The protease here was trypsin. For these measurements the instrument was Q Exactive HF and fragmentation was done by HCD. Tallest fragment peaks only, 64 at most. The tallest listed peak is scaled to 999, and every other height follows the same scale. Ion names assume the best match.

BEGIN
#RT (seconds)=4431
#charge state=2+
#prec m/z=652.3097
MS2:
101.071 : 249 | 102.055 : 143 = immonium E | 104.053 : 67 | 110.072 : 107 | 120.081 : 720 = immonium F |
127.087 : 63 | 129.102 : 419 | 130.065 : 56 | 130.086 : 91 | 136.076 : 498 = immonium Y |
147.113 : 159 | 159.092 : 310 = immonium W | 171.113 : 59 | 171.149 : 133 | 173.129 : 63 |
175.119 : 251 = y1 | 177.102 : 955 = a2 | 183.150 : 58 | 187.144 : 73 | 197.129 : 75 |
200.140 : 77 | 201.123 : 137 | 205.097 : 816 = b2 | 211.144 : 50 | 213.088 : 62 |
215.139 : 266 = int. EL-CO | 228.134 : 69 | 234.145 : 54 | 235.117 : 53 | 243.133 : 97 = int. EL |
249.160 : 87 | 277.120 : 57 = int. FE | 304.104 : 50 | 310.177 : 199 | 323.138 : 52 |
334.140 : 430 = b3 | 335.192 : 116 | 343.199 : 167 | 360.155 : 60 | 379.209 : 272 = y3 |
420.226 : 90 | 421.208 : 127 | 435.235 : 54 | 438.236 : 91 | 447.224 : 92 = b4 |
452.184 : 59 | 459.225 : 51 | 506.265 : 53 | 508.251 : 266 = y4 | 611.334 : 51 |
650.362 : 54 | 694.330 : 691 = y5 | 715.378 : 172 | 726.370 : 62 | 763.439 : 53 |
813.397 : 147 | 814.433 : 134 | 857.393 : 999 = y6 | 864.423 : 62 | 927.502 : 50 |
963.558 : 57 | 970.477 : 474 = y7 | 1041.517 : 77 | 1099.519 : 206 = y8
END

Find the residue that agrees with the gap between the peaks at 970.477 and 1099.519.
Difference 129.042, in line with glutamate (E) (residue mass 129.043).

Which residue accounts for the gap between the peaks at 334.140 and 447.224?
Delta = 113.084; match: leucine or isoleucine (L/I) (residue mass 113.084).

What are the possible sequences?
  GFELYWEGFR: 99%
Likely co-fragmented peptide: NLKPDFVVDISDYITSK [z=3] - y1 = 147.113 | b2 = 228.134 | y2 = 234.145 | y3 = 335.192 | b6 = 715.378 | y6 = 726.370 | y7 = 813.397